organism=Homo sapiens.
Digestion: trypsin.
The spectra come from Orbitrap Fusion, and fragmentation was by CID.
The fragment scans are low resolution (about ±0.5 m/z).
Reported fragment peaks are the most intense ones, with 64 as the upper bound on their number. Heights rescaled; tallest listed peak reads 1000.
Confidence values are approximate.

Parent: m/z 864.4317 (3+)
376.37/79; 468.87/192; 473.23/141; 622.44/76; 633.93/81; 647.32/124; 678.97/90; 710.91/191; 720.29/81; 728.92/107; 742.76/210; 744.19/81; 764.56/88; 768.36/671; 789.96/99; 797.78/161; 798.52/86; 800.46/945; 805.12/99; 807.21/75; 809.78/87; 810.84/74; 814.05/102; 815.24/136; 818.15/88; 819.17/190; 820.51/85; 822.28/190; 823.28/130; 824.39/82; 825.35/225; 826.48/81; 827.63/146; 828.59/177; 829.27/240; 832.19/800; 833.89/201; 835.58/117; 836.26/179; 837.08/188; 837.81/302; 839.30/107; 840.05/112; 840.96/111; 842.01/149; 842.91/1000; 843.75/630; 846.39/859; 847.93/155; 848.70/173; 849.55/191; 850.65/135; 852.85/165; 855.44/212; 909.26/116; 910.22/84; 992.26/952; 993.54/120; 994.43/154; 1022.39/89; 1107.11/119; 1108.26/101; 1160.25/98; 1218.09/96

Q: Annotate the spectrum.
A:
376.37 → y6(2+)
992.26 → y9 +PGS
828.59 → y14(2+)
468.87 → b4(2+)
622.44 → b6(2+) +C(+57.02)M(+15.99)
678.97 → b7(2+) +L
800.46 → b9(2+) +QD
473.23 → y4-17

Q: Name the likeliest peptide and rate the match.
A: {"(+229.16)-K(+229.16)AYDC(+57.02)M(+15.99)LQDPGSFNFAPR": 0.99}